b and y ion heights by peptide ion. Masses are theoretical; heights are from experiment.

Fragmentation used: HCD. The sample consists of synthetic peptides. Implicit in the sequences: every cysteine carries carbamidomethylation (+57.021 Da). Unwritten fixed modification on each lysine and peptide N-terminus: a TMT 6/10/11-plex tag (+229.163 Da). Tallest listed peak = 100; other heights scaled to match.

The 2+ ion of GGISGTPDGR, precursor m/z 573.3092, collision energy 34
232.14(100)(y2) 914.48(58)(b8) 702.40(20)(b6) 175.12(8)(y1) 457.30(7)(b3)
544.33(5)(b4) 601.35(5)(b5) 444.22(4)(y4) 689.32(4)(y7) 344.21(3)(b2)
971.50(3)(b9) 287.19(2)(b1) 859.43(2)(y9) 602.29(1)(y6)

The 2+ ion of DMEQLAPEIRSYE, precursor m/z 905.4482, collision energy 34
345.20(100)(b1) 917.46(66)(b6) 733.34(63)(b4) 667.34(62)(y5) 846.42(53)(b5)
605.28(42)(b3) 893.44(37)(y7) 706.87(26)(b10^2) 964.47(25)(y8) 1465.70(21)(y12)
476.24(17)(b2) 1143.56(16)(b8) 1077.56(15)(y9) 1205.62(15)(y10) 750.39(9)(b11^2)
554.26(8)(y4) 1334.66(8)(y11) 148.06(6)(y1) 311.12(6)(y2) 1256.64(3)(b9)

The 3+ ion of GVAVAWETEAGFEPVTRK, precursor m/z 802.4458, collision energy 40
627.40(100)(b5) 556.37(73)(b4) 457.30(72)(b3) 415.28(44)(y5^2) 386.26(42)(b2)
829.55(36)(y5) 813.48(31)(b6) 287.19(29)(b1) 376.28(28)(y1) 942.52(20)(b7)
1162.68(17)(y8) 617.36(14)(y9^2) 1233.72(14)(y9) 1463.81(9)(y11) 732.41(8)(y11^2)
958.59(7)(y6) 1592.85(7)(y12) 925.49(6)(y14^2) 1043.57(6)(b8) 1172.61(6)(b9)
1362.76(6)(y10) 581.84(5)(y8^2) 889.97(5)(y13^2) 1105.66(5)(y7) 796.93(4)(y12^2)
1300.67(4)(b11) 479.80(3)(y6^2) 532.38(3)(y2) 553.33(3)(y7^2) 633.42(3)(y3)
681.88(3)(y10^2) 1010.54(3)(y16^2) 1243.65(3)(b10) 1576.78(3)(b13) 1778.93(3)(y13)
1849.96(3)(y14) 266.69(2)(y2^2) 317.22(2)(y3^2) 975.02(2)(y15^2)

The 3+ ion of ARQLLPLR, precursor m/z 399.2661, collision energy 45
175.12(100)(y1) 293.19(44)(b3^2) 229.16(41)(b2^2) 385.26(39)(y3) 457.31(34)(b2)
349.73(24)(b4^2) 301.21(20)(b1) 498.34(12)(y4) 288.20(11)(y2) 406.27(7)(b5^2)
611.42(7)(y5) 698.45(6)(b4) 193.13(5)(y3^2) 585.37(5)(b3) 739.48(4)(y6)
811.54(1)(b5)